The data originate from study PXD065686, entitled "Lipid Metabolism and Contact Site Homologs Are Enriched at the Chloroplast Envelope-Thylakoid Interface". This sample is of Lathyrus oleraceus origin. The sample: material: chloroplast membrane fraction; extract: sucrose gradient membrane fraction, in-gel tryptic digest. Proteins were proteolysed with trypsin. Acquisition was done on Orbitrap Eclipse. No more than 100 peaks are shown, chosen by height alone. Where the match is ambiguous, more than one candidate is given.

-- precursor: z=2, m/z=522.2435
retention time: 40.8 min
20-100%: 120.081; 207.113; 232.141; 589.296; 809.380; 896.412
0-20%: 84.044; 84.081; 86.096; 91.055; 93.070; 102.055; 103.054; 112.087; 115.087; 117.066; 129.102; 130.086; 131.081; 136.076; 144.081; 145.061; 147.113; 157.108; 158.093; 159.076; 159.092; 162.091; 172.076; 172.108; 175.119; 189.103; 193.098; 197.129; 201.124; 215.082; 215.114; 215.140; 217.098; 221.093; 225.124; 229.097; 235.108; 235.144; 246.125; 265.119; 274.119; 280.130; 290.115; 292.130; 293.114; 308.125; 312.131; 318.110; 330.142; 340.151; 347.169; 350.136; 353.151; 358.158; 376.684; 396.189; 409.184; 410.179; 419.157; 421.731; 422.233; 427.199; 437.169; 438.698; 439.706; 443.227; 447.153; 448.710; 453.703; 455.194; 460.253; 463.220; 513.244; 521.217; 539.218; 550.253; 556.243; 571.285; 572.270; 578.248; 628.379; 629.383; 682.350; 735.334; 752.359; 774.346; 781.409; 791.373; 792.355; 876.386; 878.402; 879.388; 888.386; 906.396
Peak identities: 120.081 immonium F | 809.380 y7 | 896.412 y8 | 207.113 a2 | 232.141 y2 | 589.296 y5 | 460.253 y4 | 136.076 immonium Y | 752.359 y6 | 274.119 b3-H2O | 235.108 b2 | 193.098 int. GY-CO | 347.169 y3 | 217.098 b2-H2O | 427.199 a4 | 878.402 y8-H2O | 571.285 y5-H2O | 175.119 y1 | 293.114 int. YE | 221.093 int. GY | 350.136 int. GYE | 292.130 b3 | 158.093 y1-NH3 | 437.169 int. SGYE | 308.125 int. SGY | 330.142 y3-NH3 | 215.114 y2-NH3 | 376.684 y6 2+ | 443.227 y4-NH3 | 792.355 y7-NH3 | 86.096 immonium L/I | 791.373 y7-H2O | 265.119 int. YE-CO | 290.115 int. SGY-H2O | 572.270 y5-NH3 | 513.244 parent-H2O 2+ | 84.044 immonium E-H2O | 145.061 int. SG | 879.388 y8-NH3 | 102.055 immonium E | 112.087 immonium R-NH3 | 396.189 y7-H2O 2+ | 455.194 b4 | 117.066 int. SG-CO | 448.710 y8 2+ | 463.220 int. GYEL | 735.334 y6-NH3 | 157.108 y1-H2O
Interpretation: FSGYELDGR
Probability correct: 0.99
PTMs: none | Formula: C46H66N12O16 | Calculated mass: 1042.4720 Da | Share of listed intensity explained: 90% | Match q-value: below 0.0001 | Measured neutral mass: 1042.472 Da | Stretches of unproven order: none